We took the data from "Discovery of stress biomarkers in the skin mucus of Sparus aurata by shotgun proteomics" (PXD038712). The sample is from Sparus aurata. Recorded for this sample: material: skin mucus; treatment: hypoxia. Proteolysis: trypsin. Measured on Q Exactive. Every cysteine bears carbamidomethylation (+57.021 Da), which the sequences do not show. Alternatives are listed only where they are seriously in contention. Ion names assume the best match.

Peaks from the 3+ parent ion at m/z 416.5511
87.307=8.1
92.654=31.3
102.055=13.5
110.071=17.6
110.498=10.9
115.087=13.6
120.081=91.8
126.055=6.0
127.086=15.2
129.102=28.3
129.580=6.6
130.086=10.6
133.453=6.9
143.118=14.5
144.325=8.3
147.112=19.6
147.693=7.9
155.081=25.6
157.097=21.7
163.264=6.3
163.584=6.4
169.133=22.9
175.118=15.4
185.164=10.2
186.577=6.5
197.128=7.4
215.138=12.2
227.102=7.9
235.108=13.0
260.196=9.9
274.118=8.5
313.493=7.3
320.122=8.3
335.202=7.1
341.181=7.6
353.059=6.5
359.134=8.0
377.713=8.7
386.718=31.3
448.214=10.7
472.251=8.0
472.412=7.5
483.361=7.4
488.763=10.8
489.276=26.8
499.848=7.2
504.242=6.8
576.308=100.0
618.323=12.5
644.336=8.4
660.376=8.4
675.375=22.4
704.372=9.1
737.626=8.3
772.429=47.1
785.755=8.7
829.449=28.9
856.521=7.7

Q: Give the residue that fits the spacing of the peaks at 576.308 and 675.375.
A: The difference is 99.067, which corresponds to valine (V), residue mass 99.068.

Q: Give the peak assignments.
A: y1 +K = 147.112 | y4 +GRE = 489.276 | y5 +S = 576.308 | y6 +V = 675.375 | y7 +P = 772.429 | y7^2 = 386.718 | y8 +G = 829.449 | y9^2 +F = 488.763 | b2 +VG = 157.097 | y1-17 = 130.086 | y4-17 = 472.251 | y7-18^2 = 377.713 | a2 = 129.102 | int GP-28 = 127.086 | int GP = 155.081 | int PV-28 = 169.133 | int PV = 197.128 | int GDF = 320.122 | int GPVS = 341.181 | E immonium = 102.055 | F immonium = 120.081

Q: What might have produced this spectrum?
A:
  VGDFGPVSGREK (99%)